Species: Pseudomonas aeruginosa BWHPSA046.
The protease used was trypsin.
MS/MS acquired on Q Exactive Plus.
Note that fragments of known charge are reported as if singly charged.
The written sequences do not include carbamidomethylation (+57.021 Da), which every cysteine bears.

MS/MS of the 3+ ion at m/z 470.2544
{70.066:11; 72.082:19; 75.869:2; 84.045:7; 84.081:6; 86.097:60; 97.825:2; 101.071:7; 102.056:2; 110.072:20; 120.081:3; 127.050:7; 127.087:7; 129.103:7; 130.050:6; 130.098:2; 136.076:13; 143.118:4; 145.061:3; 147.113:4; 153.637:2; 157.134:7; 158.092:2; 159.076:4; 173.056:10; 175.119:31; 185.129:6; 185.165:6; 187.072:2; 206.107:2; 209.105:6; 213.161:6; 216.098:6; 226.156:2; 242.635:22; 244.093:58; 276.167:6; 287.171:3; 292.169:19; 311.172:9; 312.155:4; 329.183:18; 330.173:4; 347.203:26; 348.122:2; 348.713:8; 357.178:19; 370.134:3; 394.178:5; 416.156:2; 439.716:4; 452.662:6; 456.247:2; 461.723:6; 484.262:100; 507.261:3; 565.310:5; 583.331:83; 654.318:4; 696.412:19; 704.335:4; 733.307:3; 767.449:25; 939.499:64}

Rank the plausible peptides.
- ARNQGDALVHATR, 0.90

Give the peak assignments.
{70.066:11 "unknown"; 72.082:19 "imm. V"; 75.869:2 "unknown"; 84.045:7 "imm. Q-17"; 84.081:6 "unknown"; 86.097:60 "imm. L/I"; 97.825:2 "unknown"; 101.071:7 "imm. Q"; 102.056:2 "unknown"; 110.072:20 "imm. H"; 120.081:3 "unknown"; 127.050:7 "unknown"; 127.087:7 "unknown"; 129.103:7 "unknown"; 130.050:6 "unknown"; 130.098:2 "unknown"; 136.076:13 "unknown"; 143.118:4 "unknown"; 145.061:3 "internal GD-28"; 147.113:4 "unknown"; 153.637:2 "unknown"; 157.134:7 "internal AL-28"; 158.092:2 "y1-17"; 159.076:4 "internal DA-28"; 173.056:10 "internal GD"; 175.119:31 "y1"; 185.129:6 "internal AL"; 185.165:6 "internal LV-28"; 187.072:2 "internal DA"; 206.107:2 "unknown"; 209.105:6 "internal HA"; 213.161:6 "internal LV"; 216.098:6 "unknown"; 226.156:2 "unknown"; 242.635:22 "y4^2+"; 244.093:58 "internal GDA"; 276.167:6 "y2"; 287.171:3 "unknown"; 292.169:19 "y5^2+"; 311.172:9 "unknown"; 312.155:4 "unknown"; 329.183:18 "unknown"; 330.173:4 "y3-17"; 347.203:26 "y3"; 348.122:2 "unknown"; 348.713:8 "y6^2+"; 357.178:19 "internal GDAL"; 370.134:3 "unknown"; 394.178:5 "unknown"; 416.156:2 "unknown"; 439.716:4 "unknown"; 452.662:6 "unknown"; 456.247:2 "unknown"; 461.723:6 "unknown"; 484.262:100 "y4"; 507.261:3 "unknown"; 565.310:5 "unknown"; 583.331:83 "y5"; 654.318:4 "unknown"; 696.412:19 "y6"; 704.335:4 "unknown"; 733.307:3 "unknown"; 767.449:25 "y7"; 939.499:64 "y9"}